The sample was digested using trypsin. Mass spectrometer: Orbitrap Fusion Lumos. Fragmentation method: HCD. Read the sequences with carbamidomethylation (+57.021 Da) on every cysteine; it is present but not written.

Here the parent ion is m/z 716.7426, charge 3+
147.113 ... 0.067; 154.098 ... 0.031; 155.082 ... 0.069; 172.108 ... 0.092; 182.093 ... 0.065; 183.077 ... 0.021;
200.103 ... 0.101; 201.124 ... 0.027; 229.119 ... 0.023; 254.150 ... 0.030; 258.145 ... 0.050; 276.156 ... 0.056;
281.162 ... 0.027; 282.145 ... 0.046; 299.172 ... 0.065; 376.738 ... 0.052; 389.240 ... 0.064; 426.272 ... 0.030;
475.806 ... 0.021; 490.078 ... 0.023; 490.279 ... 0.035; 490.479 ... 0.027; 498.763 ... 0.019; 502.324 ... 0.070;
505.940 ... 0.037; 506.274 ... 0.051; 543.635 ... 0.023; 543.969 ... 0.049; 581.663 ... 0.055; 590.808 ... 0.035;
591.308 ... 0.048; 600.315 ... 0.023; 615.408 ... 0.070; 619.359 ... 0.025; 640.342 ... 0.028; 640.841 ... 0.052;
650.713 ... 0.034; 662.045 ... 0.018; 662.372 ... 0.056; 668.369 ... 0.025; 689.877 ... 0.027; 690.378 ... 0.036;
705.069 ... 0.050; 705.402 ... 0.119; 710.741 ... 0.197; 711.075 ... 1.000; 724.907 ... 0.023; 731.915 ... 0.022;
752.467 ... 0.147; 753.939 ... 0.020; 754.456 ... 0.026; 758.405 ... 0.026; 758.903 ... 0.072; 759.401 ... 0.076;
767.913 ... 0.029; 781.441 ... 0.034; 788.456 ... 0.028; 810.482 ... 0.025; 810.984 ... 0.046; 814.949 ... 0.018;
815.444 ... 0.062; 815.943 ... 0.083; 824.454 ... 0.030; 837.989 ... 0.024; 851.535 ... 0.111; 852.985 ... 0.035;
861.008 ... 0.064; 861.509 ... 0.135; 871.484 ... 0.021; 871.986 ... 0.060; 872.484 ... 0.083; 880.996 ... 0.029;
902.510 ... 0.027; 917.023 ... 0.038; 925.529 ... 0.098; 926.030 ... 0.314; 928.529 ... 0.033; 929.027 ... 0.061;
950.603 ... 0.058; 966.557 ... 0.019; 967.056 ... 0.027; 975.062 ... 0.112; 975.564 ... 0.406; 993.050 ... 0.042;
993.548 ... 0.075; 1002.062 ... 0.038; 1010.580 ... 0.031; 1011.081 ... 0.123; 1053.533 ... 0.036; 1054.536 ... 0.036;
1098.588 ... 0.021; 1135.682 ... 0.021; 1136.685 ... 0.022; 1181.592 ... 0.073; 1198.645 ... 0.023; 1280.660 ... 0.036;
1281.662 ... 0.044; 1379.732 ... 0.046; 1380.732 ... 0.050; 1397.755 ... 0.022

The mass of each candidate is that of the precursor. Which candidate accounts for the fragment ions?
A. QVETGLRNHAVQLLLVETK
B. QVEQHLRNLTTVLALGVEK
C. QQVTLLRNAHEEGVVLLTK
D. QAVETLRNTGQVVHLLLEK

The answer is QAVETLRNTGQVVHLLLEK, option D. Matches (b and y ions) = 2 for A, 3 for B, 2 for C and 20 for D.

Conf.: secure
What each peak is:
| m/z | ion |
|---|---|
| 147.113 | y1 |
| 276.156 | y2 |
| 389.240 | y3 |
| 502.324 | y4 |
| 615.408 | y5 |
| 752.467 | y6 |
| 376.738 | y6(2+) |
| 851.535 | y7 |
| 426.272 | y7(2+) |
| 950.603 | y8 |
| 475.806 | y8(2+) |
| 1135.682 | y10 |
| 753.939 | y13(2+) |
| 810.482 | y14(2+) |
| 861.008 | y15(2+) |
| 925.529 | y16(2+) |
| 975.062 | y17(2+) |
| 1010.580 | y18(2+) |
| 200.103 | b2 |
| 299.172 | b3 |
| 258.145 | y2-18 |
| 917.023 | y16-17(2+) |
| 966.557 | y17-17(2+) |
| 1002.062 | y18-17(2+) |
| 182.093 | b2-18 |
| 183.077 | b2-17 |
| 281.162 | b3-18 |
| 282.145 | b3-17 |
| 498.763 | b9-17(2+) |
| 1053.533 | b10-17 |
| 1181.592 | b11-17 |
| 590.808 | b11-18(2+) |
| 1280.660 | b12-17 |
| 640.342 | b12-18(2+) |
| 640.841 | b12-17(2+) |
| 1379.732 | b13-17 |
| 689.877 | b13-18(2+) |
| 758.405 | b14-18(2+) |
| 758.903 | b14-17(2+) |
| 814.949 | b15-18(2+) |
| 815.444 | b15-17(2+) |
| 871.484 | b16-18(2+) |
| 871.986 | b16-17(2+) |
| 928.529 | b17-17(2+) |
| 993.050 | b18-17(2+) |
| 172.108 | a2 |
| 710.741 | prec-18(3+) |
| 711.075 | prec-17(3+) |
| 201.124 | internal VE-28 |
| 229.119 | internal VE |
| 591.308 | b11-18(2+) iso1 |
| 690.378 | b13-18(2+) iso1 |
| 759.401 | b14-17(2+) iso1 |
| 810.984 | y14(2+) iso1 |
| 815.943 | b15-17(2+) iso1 |
| 872.484 | b16-17(2+) iso1 |
| 929.027 | b17-17(2+) iso1 |
| 967.056 | y17-17(2+) iso1 |
| 993.548 | b18-17(2+) iso1 |
| 1054.536 | b10-17 iso1 |
| 1136.685 | y10 iso1 |
| 1281.662 | b12-17 iso1 |
| 1380.732 | b13-17 iso1 |